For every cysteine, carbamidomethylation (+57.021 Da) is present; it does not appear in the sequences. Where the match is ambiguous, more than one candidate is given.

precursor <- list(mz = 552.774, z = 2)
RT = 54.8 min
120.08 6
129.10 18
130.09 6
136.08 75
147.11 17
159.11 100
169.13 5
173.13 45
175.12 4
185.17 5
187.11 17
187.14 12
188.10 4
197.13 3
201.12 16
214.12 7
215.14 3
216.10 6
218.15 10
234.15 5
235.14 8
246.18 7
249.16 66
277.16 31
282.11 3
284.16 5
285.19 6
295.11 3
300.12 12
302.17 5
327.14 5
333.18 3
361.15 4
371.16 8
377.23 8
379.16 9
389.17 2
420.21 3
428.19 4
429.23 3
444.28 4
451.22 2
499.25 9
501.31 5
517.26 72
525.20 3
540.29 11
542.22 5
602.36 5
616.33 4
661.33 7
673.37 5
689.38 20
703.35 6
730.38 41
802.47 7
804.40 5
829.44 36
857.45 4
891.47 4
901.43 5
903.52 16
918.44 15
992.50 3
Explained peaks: {"y1-H2O": 129.10, "y1-NH3": 130.09, "Y immonium": 136.08, "y1": 147.11, "a2": 159.11, "b2": 187.11, "y2": 246.18, "internal NTY-H2O": 361.15, "y3": 377.23, "internal NTY": 379.16, "internal TYY": 428.19, "y4": 540.29, "y5": 703.35, "y6": 804.40, "y7-NH3": 901.43, "y7": 918.44}
What it could be: {"SVNTYYMVK": "very high, 99%"}
Share of listed intensity explained: 36%
Bond coverage: 7 of 8
Protein: Cuticlin-1 (A0A8R1WID7)
Location: 100-108
Protein's organism: Bombyx mori
Likely co-fragmented peptide: LYVGGVPSDAK, charge 2, m/z 553.30; its peaks: y2 218.15, b2 277.16, y3 333.18, y4 420.21, y5 517.26, y8 730.38, y9 829.44, y10 992.50

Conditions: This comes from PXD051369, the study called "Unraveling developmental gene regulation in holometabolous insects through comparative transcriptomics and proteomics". Organism: Bombyx mori. The digesting enzyme was trypsin. Instrument: Orbitrap Exploris 480, HCD.